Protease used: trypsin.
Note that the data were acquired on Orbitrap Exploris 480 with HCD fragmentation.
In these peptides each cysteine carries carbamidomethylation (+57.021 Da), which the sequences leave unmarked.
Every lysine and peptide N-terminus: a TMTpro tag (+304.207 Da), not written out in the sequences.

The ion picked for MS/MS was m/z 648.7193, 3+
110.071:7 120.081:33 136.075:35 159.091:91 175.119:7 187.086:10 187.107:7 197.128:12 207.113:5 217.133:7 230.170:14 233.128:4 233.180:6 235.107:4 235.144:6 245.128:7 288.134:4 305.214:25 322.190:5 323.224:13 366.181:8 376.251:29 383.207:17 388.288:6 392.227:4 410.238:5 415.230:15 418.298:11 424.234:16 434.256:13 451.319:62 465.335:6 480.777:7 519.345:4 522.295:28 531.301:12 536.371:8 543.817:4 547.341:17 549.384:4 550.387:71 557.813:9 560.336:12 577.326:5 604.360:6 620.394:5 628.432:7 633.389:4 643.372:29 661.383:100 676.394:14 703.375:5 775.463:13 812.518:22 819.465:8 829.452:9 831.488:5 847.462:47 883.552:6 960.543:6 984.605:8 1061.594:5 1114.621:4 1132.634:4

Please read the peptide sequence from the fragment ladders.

For the precursor at m/z 648.7193 in charge state 3+, the neutral mass is 1943.136 Da.

Series: y; read from: C-terminus; start: water plus a proton (19.018):
y1 451.319: +432.301 = K(+304.21)
y2 550.387: +99.068 = V
y4 812.518: +262.131 = a gap that may be V + Y (this step gives no order)
y5 883.552: +71.034 = A
y6 984.605: +101.053 = T
From the last y ion to the whole peptide (MH+): 959.54 = unidentified residues

In the b series, reading runs from the N-terminus and begins at a proton (1.007):
b1 376.251: +375.244 = A with the terminal +304.21
b3 560.336: +184.085 = a gap that may be P + S (this step gives no order)
b4 661.383: +101.047 = T
b5 847.462: +186.079 = W
b6 960.543: +113.081 = L/I
b7 1061.594: +101.051 = T
b8 1132.634: +71.040 = A

Partial sequence: A[184.085 Da]TWLTA[262.131 Da]VK. L = Leu or Ile.

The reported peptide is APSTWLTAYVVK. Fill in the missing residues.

- PS: calculated 184.085, observed 184.085
- YV: calculated 262.132, observed 262.131
Whole peptide: calculated 1943.138 Da, measured 1943.136.

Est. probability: 99%
Identified fragments:
136.08,imm Y
159.09,imm W
207.11,AY-CO internal
235.11,AY internal
288.13,TW internal
305.21,cleaved tag
376.25,b1
451.32,y1
550.39,y2
560.34,b3
633.39,a4
643.37,b4-H2O
661.38,b4
812.52,y4
819.47,a5
829.45,b5-H2O
847.46,b5
883.55,y5
960.54,b6
984.61,y6
1061.59,b7
1114.62,b8-H2O
1132.63,b8